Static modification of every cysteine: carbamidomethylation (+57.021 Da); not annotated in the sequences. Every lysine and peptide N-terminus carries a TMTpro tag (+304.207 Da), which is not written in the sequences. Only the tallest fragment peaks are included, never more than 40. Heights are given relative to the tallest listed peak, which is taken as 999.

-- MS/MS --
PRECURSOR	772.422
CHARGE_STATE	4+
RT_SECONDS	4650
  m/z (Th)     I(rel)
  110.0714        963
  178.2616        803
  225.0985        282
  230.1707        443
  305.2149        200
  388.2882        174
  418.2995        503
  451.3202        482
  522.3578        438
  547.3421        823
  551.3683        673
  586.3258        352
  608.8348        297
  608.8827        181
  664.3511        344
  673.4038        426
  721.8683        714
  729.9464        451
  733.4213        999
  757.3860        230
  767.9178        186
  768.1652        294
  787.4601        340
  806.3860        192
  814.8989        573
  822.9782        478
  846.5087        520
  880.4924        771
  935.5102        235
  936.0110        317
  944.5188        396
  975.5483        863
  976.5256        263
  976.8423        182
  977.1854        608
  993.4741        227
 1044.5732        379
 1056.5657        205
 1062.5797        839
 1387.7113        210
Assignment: IEWLESHQDADIEDFKAK (very strong, 99%)
Modified residues: only the fixed ones | Matched intensity: 81% | Bonds covered: 16 of 17 | Neutral mass: 3085.659 Da | Stretches of unproven order: F15-K16
What each peak is:
733.4213  b3
110.0714  H immonium
975.5483  b5
1062.5797  b6
547.3421  b2
880.4924  y10²⁺
721.8683  b9²⁺
551.3683  y4²⁺
814.8989  b11²⁺
846.5087  b4
418.2995  b1
451.3202  y1
822.9782  y9²⁺
729.9464  y7²⁺
522.3578  y2
673.4038  y6²⁺
944.5188  y11²⁺
1044.5732  b6-H2O
664.3511  b8²⁺
787.4601  y8²⁺
936.0110  y11-NH3²⁺
768.1652  precursor-NH3⁴⁺
225.0985  int(SH)
935.5102  y11-H2O²⁺
757.3860  b10²⁺
993.4741  b14²⁺
1056.5657  y13²⁺
305.2149  intact tag
806.3860  b11-NH3²⁺
767.9178  precursor-H2O⁴⁺
608.8827  y5²⁺

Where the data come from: Organism(s): Mus musculus. Protease used: trypsin. Spectra were acquired by HCD fragmentation; the instrument was Orbitrap Fusion Lumos.